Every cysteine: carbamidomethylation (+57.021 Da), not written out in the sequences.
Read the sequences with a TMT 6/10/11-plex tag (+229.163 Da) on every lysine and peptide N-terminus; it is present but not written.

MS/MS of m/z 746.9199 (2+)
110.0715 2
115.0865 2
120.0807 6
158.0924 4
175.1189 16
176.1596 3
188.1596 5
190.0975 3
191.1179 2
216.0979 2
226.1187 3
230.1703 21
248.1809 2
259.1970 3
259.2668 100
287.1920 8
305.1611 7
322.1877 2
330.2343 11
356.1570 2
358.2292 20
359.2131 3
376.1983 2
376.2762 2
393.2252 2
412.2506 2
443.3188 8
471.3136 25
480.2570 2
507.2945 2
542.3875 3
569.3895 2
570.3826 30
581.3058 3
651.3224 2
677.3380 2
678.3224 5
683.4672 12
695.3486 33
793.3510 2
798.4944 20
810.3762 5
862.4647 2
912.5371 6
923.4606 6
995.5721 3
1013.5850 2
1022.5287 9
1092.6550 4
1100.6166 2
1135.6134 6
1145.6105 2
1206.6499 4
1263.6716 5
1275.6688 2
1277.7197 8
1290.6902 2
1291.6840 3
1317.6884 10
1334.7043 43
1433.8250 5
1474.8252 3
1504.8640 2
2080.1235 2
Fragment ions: 175.1189 = y1 +R; 322.1877 = y2 +F; 393.2252 = y3 +A; 480.2570 = y4 +S; 581.3058 = y5 +T; 695.3486 = y6 +N; 810.3762 = y7 +D; 923.4606 = y8 +I; 1022.5287 = y9 +V; 1135.6134 = y10 +I; 1206.6499 = y11 +A; 287.1920 = b1 +G; 358.2292 = b2 +A; 471.3136 = b3 +I; 570.3826 = b4 +V; 683.4672 = b5 +I; 798.4944 = b6 +D; 912.5371 = b7 +N; 1013.5850 = b8 +T; 1100.6166 = b9 +S; 158.0924 = y1-NH3; 305.1611 = y2-NH3; 376.1983 = y3-NH3; 677.3380 = y6-H2O; 678.3224 = y6-NH3; 793.3510 = y7-NH3; 995.5721 = b8-H2O; 259.1970 = a1; 330.2343 = a2; 443.3188 = a3; 542.3875 = a4; 216.0979 = internal NT; 120.0807 = immonium F; 230.1703 = cleaved tag
Call: GAIVIDNTSAFR 99%
Elemental formula: C63[13C]4H110N17[15N]O20; Precursor mass error: +0.3 ppm; Intensity explained: 56%; Bond coverage: 11 of 11; Protein: Aspartate-semialdehyde dehydrogenase (asd, Q04797); Position in protein: 90-101; Organism: Bacillus subtilis

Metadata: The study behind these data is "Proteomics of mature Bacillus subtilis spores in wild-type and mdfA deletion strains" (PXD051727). The sample comes from Bacillus subtilis PY79. Sample details: strain: PY79; material: mature spores; extract: high pH reversed-phase peptide fraction; fraction: 5. The digest was prepared with trypsin. Mass spectrometer: Orbitrap Fusion.